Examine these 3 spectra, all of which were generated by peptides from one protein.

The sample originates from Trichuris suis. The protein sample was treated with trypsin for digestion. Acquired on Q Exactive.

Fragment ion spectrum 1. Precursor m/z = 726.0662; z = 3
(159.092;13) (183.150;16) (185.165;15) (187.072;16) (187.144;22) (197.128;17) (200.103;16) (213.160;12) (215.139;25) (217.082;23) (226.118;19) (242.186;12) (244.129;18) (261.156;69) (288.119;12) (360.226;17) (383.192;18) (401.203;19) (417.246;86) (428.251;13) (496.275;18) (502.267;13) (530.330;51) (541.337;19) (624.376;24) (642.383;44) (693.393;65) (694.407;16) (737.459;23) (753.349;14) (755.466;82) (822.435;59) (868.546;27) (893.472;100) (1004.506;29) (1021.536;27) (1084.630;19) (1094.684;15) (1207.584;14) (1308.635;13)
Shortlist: {"LKGELTILTDAQAEYLGVNK": "almost certain, 99%"}
Assigned peaks:
187.07	int GE
187.14	int LT-CO
197.13	int LT-H2O
200.10	int AQ
215.14	int LT
217.08	int TD
242.19	b2
244.13	y2-NH3
261.16	y2
288.12	int TDA
360.23	y3
401.20	int GELT
417.25	y4
428.25	b4
502.27	y9-H2O(2+)
530.33	y5
541.34	b5
624.38	b6-H2O
642.38	b6
693.39	y6
737.46	b7-H2O
755.47	b7
822.44	y7
868.55	b8
893.47	y8
1004.51	y9-NH3
1021.54	y9
1084.63	b10
1207.58	y11
1308.64	y12

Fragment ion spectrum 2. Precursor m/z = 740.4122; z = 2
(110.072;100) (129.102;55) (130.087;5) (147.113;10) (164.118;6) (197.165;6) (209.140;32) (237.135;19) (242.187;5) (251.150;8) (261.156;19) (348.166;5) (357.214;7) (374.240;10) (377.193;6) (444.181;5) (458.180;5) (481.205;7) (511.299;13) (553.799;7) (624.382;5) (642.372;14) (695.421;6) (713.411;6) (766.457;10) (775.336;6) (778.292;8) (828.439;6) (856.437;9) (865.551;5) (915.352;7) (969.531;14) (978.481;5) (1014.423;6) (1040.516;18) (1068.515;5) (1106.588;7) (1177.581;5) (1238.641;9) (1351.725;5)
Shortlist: {"KLDEEVAALHLNK": "almost certain, 99%"}
Assigned peaks:
110.07	H immonium
129.10	y1-H2O
130.09	y1-NH3
147.11	y1
242.19	b2
251.15	int LH
261.16	y2
357.21	b3
374.24	y3
511.30	y4
553.80	b10(2+)
624.38	y5
695.42	y6
766.46	y7
856.44	b8
969.53	b9
1106.59	b10
1238.64	y11
1351.73	y12

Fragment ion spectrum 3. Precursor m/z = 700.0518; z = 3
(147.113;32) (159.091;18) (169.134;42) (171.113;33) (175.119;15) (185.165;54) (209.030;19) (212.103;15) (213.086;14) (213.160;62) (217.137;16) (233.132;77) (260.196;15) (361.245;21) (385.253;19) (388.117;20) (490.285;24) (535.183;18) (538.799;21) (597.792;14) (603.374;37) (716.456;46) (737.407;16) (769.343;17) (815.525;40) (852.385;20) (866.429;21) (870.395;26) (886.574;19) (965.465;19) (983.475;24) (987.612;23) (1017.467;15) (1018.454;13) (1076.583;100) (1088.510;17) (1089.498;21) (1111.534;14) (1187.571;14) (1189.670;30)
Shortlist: {"VAGC[Carbamidomethyl]LHMTIQTAVLIETLK": "almost certain, 99%"}
Assigned peaks:
147.11	y1
171.11	b2
260.20	y2
361.25	y3
490.29	y4
597.79	b11-H2O(2+)
603.37	y5
716.46	y6
769.34	b7
815.53	y7
852.39	b8-H2O
870.40	b8
886.57	y8
965.47	b9-H2O
983.48	b9
987.61	y9
1111.53	b10

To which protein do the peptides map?
Adenosylhomocysteinase (M513_01073, A0A085MXD7).

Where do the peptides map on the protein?
VAGCLHMTIQTAVLIETLK (96-114), KLDEEVAALHLNK (436-448), LKGELTILTDAQAEYLGVNK (449-468).

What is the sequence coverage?
Coverage 11% (52/479 residues).